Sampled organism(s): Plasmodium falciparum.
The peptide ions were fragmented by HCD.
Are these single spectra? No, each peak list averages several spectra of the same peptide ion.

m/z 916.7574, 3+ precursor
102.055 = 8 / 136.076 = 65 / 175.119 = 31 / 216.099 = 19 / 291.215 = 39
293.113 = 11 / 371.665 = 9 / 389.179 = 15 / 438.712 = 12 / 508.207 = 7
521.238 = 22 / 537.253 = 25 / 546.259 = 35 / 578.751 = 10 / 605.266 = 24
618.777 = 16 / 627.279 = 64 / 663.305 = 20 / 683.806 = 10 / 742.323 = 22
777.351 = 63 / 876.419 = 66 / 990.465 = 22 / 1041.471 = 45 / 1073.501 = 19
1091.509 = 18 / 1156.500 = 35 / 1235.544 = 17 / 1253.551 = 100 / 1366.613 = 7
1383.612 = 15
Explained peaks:
175.119 y1
605.266 y5
742.323 y6
371.665 y6++
1041.471 y9
521.238 y9++
663.305 b5
777.351 b6
876.419 b7
990.465 b8
1091.509 b9
1383.612 b11
1235.544 y11-NH3
1073.501 b9-H2O
216.099 internal NT
293.113 internal YE
508.207 internal NTYE
102.055 immonium E
136.076 immonium Y
Potential peptides:
  [iTRAQ4plex]-STSENNVNTYELPNGELHNNSDR (0.90)
Modified residues: an iTRAQ 4-plex tag on the N-terminus | Chemical formula: C109[13C]3H174N35[15N]O45 | Calculated monoisotopic mass: 2747.2505 Da | Share of listed intensity explained: 58%